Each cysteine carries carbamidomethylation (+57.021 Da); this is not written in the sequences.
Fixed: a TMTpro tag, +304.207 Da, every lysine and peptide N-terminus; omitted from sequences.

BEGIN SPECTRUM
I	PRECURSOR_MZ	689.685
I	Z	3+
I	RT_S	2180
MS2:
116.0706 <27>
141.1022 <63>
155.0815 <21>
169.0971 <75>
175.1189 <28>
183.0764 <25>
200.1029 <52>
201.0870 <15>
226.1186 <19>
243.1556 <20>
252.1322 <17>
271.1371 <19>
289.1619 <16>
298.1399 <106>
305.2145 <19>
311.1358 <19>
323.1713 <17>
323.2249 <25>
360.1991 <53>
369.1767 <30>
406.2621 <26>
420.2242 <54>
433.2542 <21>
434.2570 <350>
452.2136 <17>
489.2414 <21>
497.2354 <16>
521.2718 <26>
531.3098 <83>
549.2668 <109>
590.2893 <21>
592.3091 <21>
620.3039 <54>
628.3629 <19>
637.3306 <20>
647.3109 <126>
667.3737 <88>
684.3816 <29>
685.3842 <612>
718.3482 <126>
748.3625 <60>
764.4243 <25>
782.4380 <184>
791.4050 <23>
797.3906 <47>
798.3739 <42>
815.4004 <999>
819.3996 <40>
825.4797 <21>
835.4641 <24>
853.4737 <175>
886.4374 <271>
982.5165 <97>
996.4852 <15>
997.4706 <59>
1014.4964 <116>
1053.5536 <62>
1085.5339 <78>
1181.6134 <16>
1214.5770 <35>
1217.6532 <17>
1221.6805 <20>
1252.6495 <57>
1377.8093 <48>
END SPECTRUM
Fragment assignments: 175.1189 [y1], 289.1619 [y3], 360.1991 [y4], 489.2414 [y5], 590.2893 [y6], 647.3109 [y7], 718.3482 [y8], 815.4004 [y9], 886.4374 [y10], 1014.4964 [y11], 1085.5339 [y12], 1214.5770 [y13], 434.2570 [b1], 531.3098 [b2], 628.3629 [b3], 685.3842 [b4], 782.4380 [b5], 853.4737 [b6], 982.5165 [b7], 1053.5536 [b8], 1181.6134 [b9], 1252.6495 [b10], 797.3906 [y9-H2O], 798.3739 [y9-NH3], 996.4852 [y11-H2O], 997.4706 [y11-NH3], 667.3737 [b4-H2O], 764.4243 [b5-H2O], 835.4641 [b6-H2O], 406.2621 [a1], 825.4797 [a6], 141.1022 [int. PA-CO], 155.0815 [int. PG], 169.0971 [int. PA], 183.0764 [int. AE-H2O], 200.1029 [int. AQ], 201.0870 [int. AE], 226.1186 [int. GPA], 252.1322 [int. PPG], 298.1399 [int. PAE], 323.1713 [int. PGPA], 369.1767 [int. PAEA], 420.2242 [int. PPGPA], 452.2136 [int. PGPAE], 497.2354 [int. PAEAQ], 549.2668 [int. PPGPAE], 305.2145 [cleaved tag]
Putative peptide: EPPGPAEAQAPAGTEAGGR
P(correct): 99%
Modifications: only the fixed ones; Calculated mass: 2066.0353 Da; Explained intensity: 90%; Bonds covered: 17 of 18; Source protein: Solute carrier family 35, member F3 (Slc35f3, M0RA35); Protein positions: 101-119; Precursor neutral mass: 2066.033 Da; Order taken from the database: none

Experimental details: Sample from Rattus norvegicus. Conditions of this sample: material: hippocampus; time: aged (70 weeks old at start); tmt mix: ethanol gavage and water gavage rats; fraction: 5. The sample was digested using trypsin. The spectra were recorded on Q Exactive HF.